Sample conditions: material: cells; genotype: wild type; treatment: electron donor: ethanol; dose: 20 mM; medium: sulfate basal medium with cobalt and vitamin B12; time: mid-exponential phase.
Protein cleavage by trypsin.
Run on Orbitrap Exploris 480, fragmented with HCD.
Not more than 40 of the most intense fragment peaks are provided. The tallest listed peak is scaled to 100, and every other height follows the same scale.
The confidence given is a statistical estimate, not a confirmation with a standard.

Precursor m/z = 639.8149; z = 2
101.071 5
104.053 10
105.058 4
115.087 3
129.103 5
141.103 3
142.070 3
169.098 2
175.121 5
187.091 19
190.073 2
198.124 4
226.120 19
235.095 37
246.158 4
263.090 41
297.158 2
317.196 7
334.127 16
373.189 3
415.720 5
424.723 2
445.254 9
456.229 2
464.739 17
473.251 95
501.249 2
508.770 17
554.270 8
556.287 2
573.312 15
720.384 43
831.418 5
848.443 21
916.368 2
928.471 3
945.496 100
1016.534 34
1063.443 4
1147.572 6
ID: MMAPQFQQAAR (confident)
Mods: none
Chemical formula: C54H87N17O15S2
Theoretical neutral mass: 1277.6009 Da
Mass error: +11.2 ppm
Intensity explained: 90%
From protein: Thioredoxin (C3Y92_06075, A0A4P6HI54)
Protein positions: 74-84
Order not fixed by the main ion series: none
Assigned peaks: 101.071 imm. Q; 104.053 imm. M; 141.103 internal-AP-CO; 169.098 internal-AP; 175.121 y(1); 198.124 internal-PQ-CO; 226.120 internal-PQ; 235.095 a(2); 246.158 y(2); 263.090 b(2); 297.158 internal-APQ; 317.196 y(3); 334.127 b(3); 373.189 internal-PQF; 424.723 y(7)++; 445.254 y(4); 464.739 y(8)-NH3++; 473.251 y(8)++; 501.249 internal-PQFQ; 508.770 y(9)++; 556.287 y(5)-NH3; 573.312 y(5); 720.384 y(6); 831.418 y(7)-NH3; 848.443 y(7); 928.471 y(8)-NH3; 945.496 y(8); 1016.534 y(9); 1147.572 y(10)